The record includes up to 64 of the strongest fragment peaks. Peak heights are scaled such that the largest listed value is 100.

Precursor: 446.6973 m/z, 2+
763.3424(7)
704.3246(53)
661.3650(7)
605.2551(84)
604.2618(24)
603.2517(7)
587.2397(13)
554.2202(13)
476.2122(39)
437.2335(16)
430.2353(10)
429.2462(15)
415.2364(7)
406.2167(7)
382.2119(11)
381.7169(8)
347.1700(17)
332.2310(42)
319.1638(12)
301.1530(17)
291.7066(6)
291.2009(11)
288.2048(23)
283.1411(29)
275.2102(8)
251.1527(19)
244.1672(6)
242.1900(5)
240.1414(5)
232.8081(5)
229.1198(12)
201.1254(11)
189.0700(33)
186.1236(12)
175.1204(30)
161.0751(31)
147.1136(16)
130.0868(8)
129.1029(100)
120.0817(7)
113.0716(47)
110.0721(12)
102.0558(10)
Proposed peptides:
1) GMVEEGDR (99%)
Modified residues: none
Monoisotopic mass: 891.3756 Da
Cleavages seen: 6 of 7
Measured neutral mass: 891.380 Da
Order taken from the database: G1-M2
Matched peaks: [(175.1204, "y1"), (347.1700, "y3"), (476.2122, "y4"), (605.2551, "y5"), (704.3246, "y6"), (189.0700, "b2"), (603.2517, "b6"), (587.2397, "y5-H2O"), (161.0751, "a2"), (102.0558, "Imm-E")]

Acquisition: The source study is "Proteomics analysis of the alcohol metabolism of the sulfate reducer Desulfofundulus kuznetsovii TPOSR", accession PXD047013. The sample is from Desulfofundulus sp. TPOSR. Conditions of this sample: strain: TPOSR (DSM 110707); genome: GCF_011393055.1; material: cells; treatment: methanol (20 mM) as electron donor; time: mid-exponential phase. The enzyme used for digestion was trypsin. Fragmentation by HCD; spectra measured on Orbitrap Exploris 480.